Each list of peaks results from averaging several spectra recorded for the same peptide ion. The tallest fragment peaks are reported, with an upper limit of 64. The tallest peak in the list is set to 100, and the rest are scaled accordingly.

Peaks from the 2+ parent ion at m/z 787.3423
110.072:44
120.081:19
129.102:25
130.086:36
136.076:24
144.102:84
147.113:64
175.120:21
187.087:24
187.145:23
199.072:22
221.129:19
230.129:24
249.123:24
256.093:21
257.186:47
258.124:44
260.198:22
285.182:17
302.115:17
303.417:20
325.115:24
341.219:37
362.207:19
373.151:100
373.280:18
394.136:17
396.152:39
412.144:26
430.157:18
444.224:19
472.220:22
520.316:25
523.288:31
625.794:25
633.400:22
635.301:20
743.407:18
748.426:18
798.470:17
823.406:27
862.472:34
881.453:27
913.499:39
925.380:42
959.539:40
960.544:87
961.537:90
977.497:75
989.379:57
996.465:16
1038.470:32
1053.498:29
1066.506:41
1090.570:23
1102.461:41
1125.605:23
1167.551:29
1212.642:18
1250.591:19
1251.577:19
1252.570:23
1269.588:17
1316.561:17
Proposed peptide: AWDVLSDFC[+57.0215]SAM[+15.9949]R
Estimated probability: 0.99
Mods: carbamidomethylation on C9 and oxidation on M12
Share of listed intensity explained: 23%
Stretches of unproven order: A1-W2, S6-M12
Peak labels: 175.120 [y_1], 989.379 [y_8], 1102.461 [y_9], 1316.561 [y_11], 258.124 [b_2], 373.151 [b_3], 472.220 [b_4], 925.380 [y_8-CH4SO], 1038.470 [y_9-CH4SO], 1252.570 [y_11-CH4SO], 230.129 [a_2], 444.224 [a_4], 120.081 [imm(F)]

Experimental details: Organism: Escherichia coli. Fragment ions were generated by HCD.